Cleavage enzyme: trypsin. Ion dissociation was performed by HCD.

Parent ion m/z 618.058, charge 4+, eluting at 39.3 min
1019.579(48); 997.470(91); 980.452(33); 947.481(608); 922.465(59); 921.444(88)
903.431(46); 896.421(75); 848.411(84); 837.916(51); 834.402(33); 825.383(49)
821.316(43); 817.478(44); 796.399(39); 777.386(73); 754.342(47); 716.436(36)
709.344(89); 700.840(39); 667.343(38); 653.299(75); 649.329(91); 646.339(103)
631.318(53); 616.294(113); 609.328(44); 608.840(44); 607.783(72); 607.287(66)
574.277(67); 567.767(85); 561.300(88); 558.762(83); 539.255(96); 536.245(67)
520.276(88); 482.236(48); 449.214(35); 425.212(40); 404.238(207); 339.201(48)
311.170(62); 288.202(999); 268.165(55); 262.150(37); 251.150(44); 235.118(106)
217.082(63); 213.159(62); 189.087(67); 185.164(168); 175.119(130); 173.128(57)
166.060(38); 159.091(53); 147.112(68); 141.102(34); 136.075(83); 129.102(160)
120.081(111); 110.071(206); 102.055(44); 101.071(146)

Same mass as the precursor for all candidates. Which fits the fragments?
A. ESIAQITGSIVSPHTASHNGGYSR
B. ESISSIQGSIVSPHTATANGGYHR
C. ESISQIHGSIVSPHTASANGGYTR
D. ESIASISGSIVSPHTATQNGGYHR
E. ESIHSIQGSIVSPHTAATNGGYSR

ESIHSIQGSIVSPHTAATNGGYSR, choice E.

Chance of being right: 99%
Peaks accounted for:
175.119,y1
262.150,y2
425.212,y3
482.236,y4
539.255,y5
653.299,y6
754.342,y7
825.383,y8
896.421,y9
997.470,y10
567.767,y11^2+
616.294,y12^2+
709.344,y14^2+
837.916,y17^2+
217.082,b2
667.343,b6
558.762,y11-H2O^2+
607.287,y12-H2O^2+
607.783,y12-NH3^2+
449.214,b4-H2O
536.245,b5-H2O
649.329,b6-H2O
777.386,b7-H2O
834.402,b8-H2O
921.444,b9-H2O
102.055,a1
189.087,a2
101.071,immonium Q
110.071,immonium H
136.075,immonium Y